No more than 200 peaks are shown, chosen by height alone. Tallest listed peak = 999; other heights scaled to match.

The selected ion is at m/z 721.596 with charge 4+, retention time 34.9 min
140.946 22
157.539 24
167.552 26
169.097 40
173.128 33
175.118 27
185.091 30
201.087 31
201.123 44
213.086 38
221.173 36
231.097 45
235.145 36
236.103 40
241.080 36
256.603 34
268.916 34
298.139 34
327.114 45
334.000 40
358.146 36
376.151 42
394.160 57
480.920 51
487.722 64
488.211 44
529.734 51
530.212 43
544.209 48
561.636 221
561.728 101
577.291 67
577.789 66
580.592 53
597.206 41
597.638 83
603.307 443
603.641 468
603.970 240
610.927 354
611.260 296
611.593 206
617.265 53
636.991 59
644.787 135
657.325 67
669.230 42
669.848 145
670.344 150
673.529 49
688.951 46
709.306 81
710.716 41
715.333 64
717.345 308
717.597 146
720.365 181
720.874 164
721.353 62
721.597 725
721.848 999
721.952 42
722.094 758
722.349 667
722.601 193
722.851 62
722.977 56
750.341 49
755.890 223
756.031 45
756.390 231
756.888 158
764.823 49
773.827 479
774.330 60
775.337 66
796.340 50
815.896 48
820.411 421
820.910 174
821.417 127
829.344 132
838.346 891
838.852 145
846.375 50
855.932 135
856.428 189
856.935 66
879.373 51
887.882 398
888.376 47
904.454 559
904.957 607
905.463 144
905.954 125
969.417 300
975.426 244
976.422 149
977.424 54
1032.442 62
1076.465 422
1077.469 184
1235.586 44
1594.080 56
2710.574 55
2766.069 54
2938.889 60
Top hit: SLC[Carbamidomethyl]REEAETPAEATGKPQRDEAGPQR
Confidence: strong
Modifications: carbamidomethylation on C3 | Chemical formula: C116H191N39O45S | Theoretical neutral mass: 2882.3577 Da | Cleavages seen: 12 of 25 | Protein: Protein KRI1 homolog (KRI1, Q8N9T8) | Residues: 589-614 | Stretches of unproven order: S1-L2, C3-E6, A13-T14, G15-K16, P17-D20, E21-Q25
Explained peaks:
ion	m/z
prec^4 iso1	721.848
prec^4 iso2	722.094
prec^4	721.597
prec^4 iso3	722.349
y17^2 iso1	904.957
y17^2	904.454
y17^3 iso1	603.641
y17^3	603.307
b9	1076.465
y15^2	820.411
prec-NH3^4	717.345
b8	975.426
y17^3 iso2	603.970
y14^2 iso1	756.390
y14^2	755.890
y16^2 iso1	856.428
b9 iso1	1077.469
y15^2 iso1	820.910
y14^2 iso2	756.888
y12^2 iso1	670.344
b8 iso1	976.422
prec-NH3^4 iso1	717.597
y12^2	669.848
y17^2 iso2	905.463
y16^2	855.932
b7-NH3	829.344
y15^2 iso2	821.417
y10^2	577.291
y6	657.325
y10^2 iso1	577.789
y16^2 iso2	856.935
b6	775.337
y18^3	636.991
b8 iso2	977.424
b9-H2O^2	529.734
b7	846.375
b14-NH3^2	764.823
b2	201.123
b8^2	488.211
int(PAE)	298.139
a2	173.128
y1	175.118

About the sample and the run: The sample comes from Homo sapiens. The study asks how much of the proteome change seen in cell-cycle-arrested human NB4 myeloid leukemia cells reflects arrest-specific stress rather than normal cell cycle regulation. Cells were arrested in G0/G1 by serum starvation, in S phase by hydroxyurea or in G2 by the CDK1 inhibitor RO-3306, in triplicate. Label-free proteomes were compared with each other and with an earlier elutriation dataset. Conditions of this sample: strain: NB4; material: cells; medium: RPMI-1640; method: label-free nanoLC-MS/MS, Q Exactive, Top10 HCD. The digestion used trypsin. The peptide ions were fragmented by HCD.